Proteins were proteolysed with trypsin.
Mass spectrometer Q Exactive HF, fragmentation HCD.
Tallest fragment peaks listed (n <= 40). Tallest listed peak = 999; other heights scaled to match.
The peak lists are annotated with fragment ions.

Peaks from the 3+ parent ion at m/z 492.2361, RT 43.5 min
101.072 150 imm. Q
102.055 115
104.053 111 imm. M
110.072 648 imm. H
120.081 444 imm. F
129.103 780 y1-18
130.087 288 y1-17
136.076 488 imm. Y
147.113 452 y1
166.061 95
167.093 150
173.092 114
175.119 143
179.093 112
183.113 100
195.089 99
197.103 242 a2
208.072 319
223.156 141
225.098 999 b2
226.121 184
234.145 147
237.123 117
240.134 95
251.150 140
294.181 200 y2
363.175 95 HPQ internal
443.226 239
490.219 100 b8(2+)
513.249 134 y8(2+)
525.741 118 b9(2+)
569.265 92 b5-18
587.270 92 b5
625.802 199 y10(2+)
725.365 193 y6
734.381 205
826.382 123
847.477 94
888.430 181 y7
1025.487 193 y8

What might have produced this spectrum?
SHPQHYTQAMFK (very high, 99%)

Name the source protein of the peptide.
Phosphatidylinositol 4-kinase alpha (PI4KA, P42356), residues 1184 to 1195.

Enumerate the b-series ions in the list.
b2, b5, b8 and b9.

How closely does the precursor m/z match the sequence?
m/z (calc) = 492.2347; error = +2.8 ppm.

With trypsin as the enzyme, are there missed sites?
None.